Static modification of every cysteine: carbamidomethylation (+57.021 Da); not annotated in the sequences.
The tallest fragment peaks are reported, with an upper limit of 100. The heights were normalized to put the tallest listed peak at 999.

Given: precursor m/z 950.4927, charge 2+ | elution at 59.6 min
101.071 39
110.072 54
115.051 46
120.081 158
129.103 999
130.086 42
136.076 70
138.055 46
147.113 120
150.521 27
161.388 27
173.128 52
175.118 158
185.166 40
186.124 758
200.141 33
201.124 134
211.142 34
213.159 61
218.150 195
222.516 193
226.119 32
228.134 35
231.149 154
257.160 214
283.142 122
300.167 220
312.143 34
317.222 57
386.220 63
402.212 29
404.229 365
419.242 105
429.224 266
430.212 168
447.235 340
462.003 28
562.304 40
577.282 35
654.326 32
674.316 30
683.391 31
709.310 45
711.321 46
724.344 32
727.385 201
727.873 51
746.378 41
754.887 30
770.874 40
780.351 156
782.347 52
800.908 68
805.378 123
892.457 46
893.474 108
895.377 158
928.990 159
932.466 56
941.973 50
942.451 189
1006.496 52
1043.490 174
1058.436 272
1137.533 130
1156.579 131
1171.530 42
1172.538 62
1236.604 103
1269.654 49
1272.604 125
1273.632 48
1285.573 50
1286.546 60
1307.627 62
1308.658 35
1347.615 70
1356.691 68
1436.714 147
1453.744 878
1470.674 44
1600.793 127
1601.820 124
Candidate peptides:
- (+43.01)-AGKFPSLLTHNENMVAK | 0.99
Calculated monoisotopic mass: 1898.9673 Da
Precursor error: +1.9 ppm
Explained intensity: 61%
Residues whose order the peaks leave open: G2-K3, N11-E12, N13-M14
Labelled peaks: 147.113 [y1]; 218.150 [y2]; 317.222 [y3]; 562.304 [y5]; 805.378 [y7]; 942.451 [y8]; 1043.490 [y9]; 1156.579 [y10]; 1269.654 [y11]; 1356.691 [y12]; 1453.744 [y13]; 727.385 [y13^2+]; 1600.793 [y14]; 800.908 [y14^2+]; 893.474 [y16^2+]; 115.051 [b1]; 300.167 [b3]; 447.235 [b4]; 129.103 [y1-H2O]; 130.086 [y1-NH3]; 200.141 [y2-H2O]; 201.124 [y2-NH3]; 674.316 [y6-NH3]; 1436.714 [y13-NH3]; 283.142 [b3-NH3]; 429.224 [b4-H2O]; 430.212 [b4-NH3]; 419.242 [a4]; 941.973 [precursor-NH3^2+]; 186.124 [internal GK]; 110.072 [Imm-H]; 120.081 [Imm-F]

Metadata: The sample analysed here came from Homo sapiens. Experimental condition: material: liver tissue; method: LC-MS/MS, Q Exactive HF. Digestion was done with trypsin. Fragmentation: HCD.